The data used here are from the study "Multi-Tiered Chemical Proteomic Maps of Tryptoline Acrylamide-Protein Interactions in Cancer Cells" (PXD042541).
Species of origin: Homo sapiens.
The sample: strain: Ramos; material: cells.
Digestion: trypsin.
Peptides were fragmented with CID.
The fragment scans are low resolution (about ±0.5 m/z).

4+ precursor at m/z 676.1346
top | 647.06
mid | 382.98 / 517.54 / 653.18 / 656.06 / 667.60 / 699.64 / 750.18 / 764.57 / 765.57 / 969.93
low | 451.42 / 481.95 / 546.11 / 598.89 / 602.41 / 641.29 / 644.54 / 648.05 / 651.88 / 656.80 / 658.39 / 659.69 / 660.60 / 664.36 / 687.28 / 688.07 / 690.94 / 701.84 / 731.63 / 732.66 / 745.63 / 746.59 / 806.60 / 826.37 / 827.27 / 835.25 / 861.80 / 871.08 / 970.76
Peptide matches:
* HDDPALTLVAGLTSNK(tmtpro)PTDK(tmtpro) (near certain, 99%)
Mods: a TMTpro tag on K16 and a TMTpro tag on K20; Molecular formula: C106[13C]14H199N27[15N]4O38; Calculated mass: 2700.4943 Da; Explained intensity: 74%; Backbone bonds with an ion: 9 of 19; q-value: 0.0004; Protein match: Pyridoxal-dependent decarboxylase domain-containing protein 1 (PDXDC1, Q6P996); Order not shown by the fragments: H1-V9, N15-K16, T18-D19
Labelled peaks: [(647.06, "b16+++"), (764.57, "y4+"), (969.93, "b16++"), (699.64, "y7++"), (667.60, "y3+"), (656.06, "y6++"), (765.57, "y4+ isotope"), (653.18, "b13++"), (517.54, "b10++"), (451.42, "y1+"), (835.25, "y10++"), (602.41, "b12++"), (481.95, "b9++"), (546.11, "b11++"), (806.60, "y9++")]